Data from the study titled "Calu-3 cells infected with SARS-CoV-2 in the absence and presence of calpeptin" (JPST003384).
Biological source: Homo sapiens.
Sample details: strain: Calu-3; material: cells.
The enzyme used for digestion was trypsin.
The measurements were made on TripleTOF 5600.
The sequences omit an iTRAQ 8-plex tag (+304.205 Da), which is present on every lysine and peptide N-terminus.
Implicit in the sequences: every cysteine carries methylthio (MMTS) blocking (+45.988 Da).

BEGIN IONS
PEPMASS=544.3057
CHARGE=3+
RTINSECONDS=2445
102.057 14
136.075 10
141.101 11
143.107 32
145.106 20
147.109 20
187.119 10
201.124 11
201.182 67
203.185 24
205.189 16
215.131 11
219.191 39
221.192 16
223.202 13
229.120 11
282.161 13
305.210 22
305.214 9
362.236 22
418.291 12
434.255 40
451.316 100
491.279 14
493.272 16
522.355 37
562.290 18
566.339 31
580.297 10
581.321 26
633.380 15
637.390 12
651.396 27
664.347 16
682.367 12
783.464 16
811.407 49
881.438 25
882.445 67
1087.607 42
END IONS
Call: GMSVSDLADK (prob. 90%)
Molecular formula: C55[13C]14H119N17[15N]2O23S
Monoisotopic mass: 1629.8857 Da
Error: +5.8 ppm
Matched intensity: 26%
Cleavages seen: 7 of 9
Source protein: MICOS complex subunit MIC60 (IMMT, Q16891)
Neutral mass: 1629.895 Da
Order not shown by the fragments: V4-D6
Fragment annotation: 451.32: y1 +K, 566.34: y2 +D, 637.39: y3 +A, 362.24: b1 +G, 493.27: b2 +M, 580.30: b3 +S, 881.44: b6 +VSD, 562.29: b3-H2O, 305.21: tag ion